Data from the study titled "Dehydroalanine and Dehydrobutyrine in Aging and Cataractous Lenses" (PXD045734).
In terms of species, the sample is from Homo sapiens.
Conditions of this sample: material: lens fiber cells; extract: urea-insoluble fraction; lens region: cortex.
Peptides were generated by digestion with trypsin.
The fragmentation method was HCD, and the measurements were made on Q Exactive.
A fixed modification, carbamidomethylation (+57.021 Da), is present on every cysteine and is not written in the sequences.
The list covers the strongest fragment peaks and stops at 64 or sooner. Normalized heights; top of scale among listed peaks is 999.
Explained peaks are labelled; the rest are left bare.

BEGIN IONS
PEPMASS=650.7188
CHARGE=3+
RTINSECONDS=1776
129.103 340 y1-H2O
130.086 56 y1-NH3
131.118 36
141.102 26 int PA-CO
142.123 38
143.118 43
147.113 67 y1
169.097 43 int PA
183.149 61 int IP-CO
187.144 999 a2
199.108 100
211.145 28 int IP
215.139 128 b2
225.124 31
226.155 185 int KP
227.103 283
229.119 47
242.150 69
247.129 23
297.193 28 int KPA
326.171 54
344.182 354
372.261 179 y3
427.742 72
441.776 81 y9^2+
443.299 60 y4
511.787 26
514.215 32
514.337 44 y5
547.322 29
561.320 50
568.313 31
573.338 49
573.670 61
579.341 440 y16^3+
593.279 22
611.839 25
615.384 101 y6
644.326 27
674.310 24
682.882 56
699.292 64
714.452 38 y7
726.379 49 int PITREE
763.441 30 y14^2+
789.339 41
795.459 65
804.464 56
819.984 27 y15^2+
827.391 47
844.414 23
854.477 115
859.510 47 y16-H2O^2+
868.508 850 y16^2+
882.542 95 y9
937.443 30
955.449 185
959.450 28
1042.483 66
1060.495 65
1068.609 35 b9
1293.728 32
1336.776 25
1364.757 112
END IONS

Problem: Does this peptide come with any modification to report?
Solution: No, none to report.

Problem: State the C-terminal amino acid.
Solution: K, lysine.

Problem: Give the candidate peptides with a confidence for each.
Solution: TIPITREEKPAVTAAPKK
Confidence in the match: 0.99